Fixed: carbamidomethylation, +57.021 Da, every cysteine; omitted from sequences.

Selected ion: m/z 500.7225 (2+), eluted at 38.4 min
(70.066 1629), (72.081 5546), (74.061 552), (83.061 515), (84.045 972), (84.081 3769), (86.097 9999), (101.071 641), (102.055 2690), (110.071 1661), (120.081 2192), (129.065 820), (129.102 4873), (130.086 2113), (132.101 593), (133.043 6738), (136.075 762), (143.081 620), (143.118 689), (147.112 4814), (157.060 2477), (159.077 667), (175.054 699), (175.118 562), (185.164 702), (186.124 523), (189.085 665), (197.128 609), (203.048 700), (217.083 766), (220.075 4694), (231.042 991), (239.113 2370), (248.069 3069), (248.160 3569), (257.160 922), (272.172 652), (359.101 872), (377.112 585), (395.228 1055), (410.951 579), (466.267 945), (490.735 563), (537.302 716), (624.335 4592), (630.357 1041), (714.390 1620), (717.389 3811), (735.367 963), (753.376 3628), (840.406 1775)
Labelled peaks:
74.061: T immonium
84.045: E-H2O immonium
84.081: K-NH3 immonium
102.055: E immonium
120.081: F immonium
129.102: y1-H2O
130.086: y1-NH3
133.043: a1
143.081: internal AA
147.112: y1
159.077: internal SA
189.085: internal SE-CO
217.083: internal SE
220.075: a2
248.069: b2
248.160: y2
359.101: b3-H2O
377.112: b3
395.228: y3
466.267: y4
537.302: y5
624.335: y6
735.367: y7-H2O
753.376: y7
840.406: y8
Candidate: CSESAAFTK (prob. 99%)
Mods: only the fixed ones; Formula: C41H65N11O16S; Calculated mass: 999.4331 Da; Protein match: Photosystem I reaction center subunit III (psaF, A0T0V0); Position in protein: 32-40; Order taken from the database: none

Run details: Conditions of this sample: organism: Thalassiosira pseudonana; strain: CCMP1335; material: whole cells; treatment: zinc added (no cobalt); time: log phase; medium: EDTA-buffered trace metal seawater medium. The proteins were cleaved with trypsin. Analysis was carried out on Q Exactive.